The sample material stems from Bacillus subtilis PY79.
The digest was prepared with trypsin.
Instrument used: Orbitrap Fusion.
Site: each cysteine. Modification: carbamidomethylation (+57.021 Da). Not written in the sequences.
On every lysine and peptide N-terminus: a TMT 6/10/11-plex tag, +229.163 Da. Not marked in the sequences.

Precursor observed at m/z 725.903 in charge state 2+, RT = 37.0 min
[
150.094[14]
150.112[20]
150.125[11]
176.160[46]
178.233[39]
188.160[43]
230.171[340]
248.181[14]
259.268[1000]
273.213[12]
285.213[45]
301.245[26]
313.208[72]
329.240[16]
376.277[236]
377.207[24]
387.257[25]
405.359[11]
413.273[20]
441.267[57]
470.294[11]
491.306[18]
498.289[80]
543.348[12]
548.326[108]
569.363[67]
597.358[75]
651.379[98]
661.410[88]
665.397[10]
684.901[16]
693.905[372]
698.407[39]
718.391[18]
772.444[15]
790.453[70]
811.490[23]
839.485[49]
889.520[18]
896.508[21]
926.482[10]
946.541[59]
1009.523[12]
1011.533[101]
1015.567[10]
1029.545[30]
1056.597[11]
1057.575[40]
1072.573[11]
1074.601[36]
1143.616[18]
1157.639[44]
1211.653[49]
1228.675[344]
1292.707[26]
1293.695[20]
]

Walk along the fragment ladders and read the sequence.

The precursor has m/z 725.903 and charge 2+, which gives a neutral mass of 1449.791 Da.

Stepping through the y ions from the C-terminus, beginning from water plus a proton (19.018):
y1 376.277: +357.259 = K(+229.16)
y2 491.306: +115.029 = D
y3 548.326: +57.020 = G
y4 661.410: +113.084 = L/I
y5 790.453: +129.043 = E
y6 889.520: +99.067 = V
y7 946.541: +57.021 = G
y8 1074.601: +128.060 = Q
Subtract the last y ion from the whole peptide (MH+): 376.20 = M(+15.99) with the terminal +229.16

Matched peptide: M(+15.99)QGVEIGDK. Calculated mass: 1449.790 Da. These steps cannot tell L from I.

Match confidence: 99%
Fragment matches: 230.17 (whole tag), 376.28 (y1), 377.21 (b1), 441.27 (b2-64), 491.31 (y2), 498.29 (b3-64), 548.33 (y3), 597.36 (b4-64), 661.41 (y4), 693.91 (prec-64^2), 772.44 (y5-18), 790.45 (y5), 839.49 (b6-64), 889.52 (y6), 896.51 (b7-64), 946.54 (y7), 1011.53 (b8-64), 1056.60 (y8-18), 1057.58 (y8-17), 1074.60 (y8)